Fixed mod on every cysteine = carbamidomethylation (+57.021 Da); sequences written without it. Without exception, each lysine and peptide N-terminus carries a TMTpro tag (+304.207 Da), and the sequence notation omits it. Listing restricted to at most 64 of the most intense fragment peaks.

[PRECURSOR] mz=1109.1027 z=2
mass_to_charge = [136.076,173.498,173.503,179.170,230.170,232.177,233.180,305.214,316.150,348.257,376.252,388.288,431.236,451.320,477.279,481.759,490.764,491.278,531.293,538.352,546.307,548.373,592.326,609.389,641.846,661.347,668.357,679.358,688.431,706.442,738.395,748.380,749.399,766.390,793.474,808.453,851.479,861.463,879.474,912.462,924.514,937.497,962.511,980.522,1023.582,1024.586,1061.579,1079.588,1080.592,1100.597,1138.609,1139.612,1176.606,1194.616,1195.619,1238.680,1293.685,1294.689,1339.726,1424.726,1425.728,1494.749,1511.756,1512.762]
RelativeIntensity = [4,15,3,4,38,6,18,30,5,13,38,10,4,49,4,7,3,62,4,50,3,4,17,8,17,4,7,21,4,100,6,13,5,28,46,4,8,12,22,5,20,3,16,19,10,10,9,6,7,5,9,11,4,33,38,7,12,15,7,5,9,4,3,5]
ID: ADTSSLTVDVMSPASK [secure, 99%]
Mods: only the fixed ones
Molecular formula: C82[13C]14H163N19[15N]4O33S
Error: +2.4 ppm
Matched intensity: 80%
Backbone bonds with an ion: 15 of 15
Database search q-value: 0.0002
Source protein: Golgi reassembly-stacking protein 2 (Gorasp2, Q9R064)
Location: 407-422
Organism: Rattus norvegicus
Neutral mass: 2216.191 Da
Explained peaks:
y1 451.320
y2 538.352
y3 609.389
y4 706.442
y5 793.474
y6 924.514
y7 1023.582
y8 1138.609
b1 376.252
b2 491.278
b3 592.326
b4 679.358
b5 766.390
b6 879.474
b7 980.522
b8 1079.588
b9 1194.616
b10 1293.685
b11 1424.726
b12 1511.756
y4-H2O 688.431
b4-H2O 661.347
b5-H2O 748.380
b6-H2O 861.463
b7-H2O 962.511
b8-H2O 1061.579
b9-H2O 1176.606
a1 348.257
a5 738.395
a6 851.479
prec-NH3++ 1100.597
int(TVD) 316.150
intact tag 305.214
y7 iso1 1024.586
b8 iso1 1080.592
y8 iso1 1139.612
b9 iso1 1195.619
b10 iso1 1294.689
b12 iso1 1512.762

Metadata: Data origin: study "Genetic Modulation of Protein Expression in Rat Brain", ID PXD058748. The material is from Rattus norvegicus. Conditions of this sample: material: whole brain. Digestion: trypsin. The mass spectrometer used was Orbitrap Fusion, with HCD as the fragmentation method.